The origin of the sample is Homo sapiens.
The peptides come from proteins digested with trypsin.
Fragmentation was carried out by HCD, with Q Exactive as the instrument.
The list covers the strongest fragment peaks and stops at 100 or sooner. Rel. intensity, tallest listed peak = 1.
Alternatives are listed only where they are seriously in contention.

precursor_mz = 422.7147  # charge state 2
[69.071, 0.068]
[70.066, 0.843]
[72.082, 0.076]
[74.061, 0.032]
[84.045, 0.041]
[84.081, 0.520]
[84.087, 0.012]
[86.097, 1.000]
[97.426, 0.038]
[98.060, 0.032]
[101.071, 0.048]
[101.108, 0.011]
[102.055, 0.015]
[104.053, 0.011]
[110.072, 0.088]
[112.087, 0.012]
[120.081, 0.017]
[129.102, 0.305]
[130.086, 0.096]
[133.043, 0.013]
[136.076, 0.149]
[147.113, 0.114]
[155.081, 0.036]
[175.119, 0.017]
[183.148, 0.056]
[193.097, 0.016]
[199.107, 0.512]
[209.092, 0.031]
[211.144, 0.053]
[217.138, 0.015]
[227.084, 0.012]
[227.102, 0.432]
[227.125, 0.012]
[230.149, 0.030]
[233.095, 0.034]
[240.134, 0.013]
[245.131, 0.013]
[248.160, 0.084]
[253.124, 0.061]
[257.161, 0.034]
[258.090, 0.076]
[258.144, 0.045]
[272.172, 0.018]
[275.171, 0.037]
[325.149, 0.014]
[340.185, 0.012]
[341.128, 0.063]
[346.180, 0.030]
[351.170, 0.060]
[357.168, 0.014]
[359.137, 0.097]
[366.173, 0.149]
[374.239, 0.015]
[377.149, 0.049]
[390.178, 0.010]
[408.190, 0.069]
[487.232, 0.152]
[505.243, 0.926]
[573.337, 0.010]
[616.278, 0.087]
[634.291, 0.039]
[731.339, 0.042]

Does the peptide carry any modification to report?
The answer is no.

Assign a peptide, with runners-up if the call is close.
IPEPGCTK 0.99

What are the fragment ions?
* 70.07 = immonium P
* 74.06 = immonium T
* 84.05 = immonium E-H2O
* 84.08 = immonium K-NH3
* 86.10 = immonium L/I
* 101.11 = immonium K
* 102.06 = immonium E
* 129.10 = y1-H2O
* 130.09 = y1-NH3
* 147.11 = y1
* 155.08 = PG internal
* 183.15 = a2
* 199.11 = PE-CO internal
* 209.09 = PE-H2O internal
* 211.14 = b2
* 227.10 = PE internal
* 230.15 = y2-H2O
* 248.16 = y2
* 253.12 = y5++
* 258.09 = PGC internal
* 340.19 = b3
* 351.17 = y3
* 357.17 = y7-H2O++
* 359.14 = PGCT internal
* 366.17 = y7++
* 390.18 = y4-H2O
* 408.19 = y4
* 487.23 = y5-H2O
* 505.24 = y5
* 616.28 = y6-H2O
* 634.29 = y6
* 731.34 = y7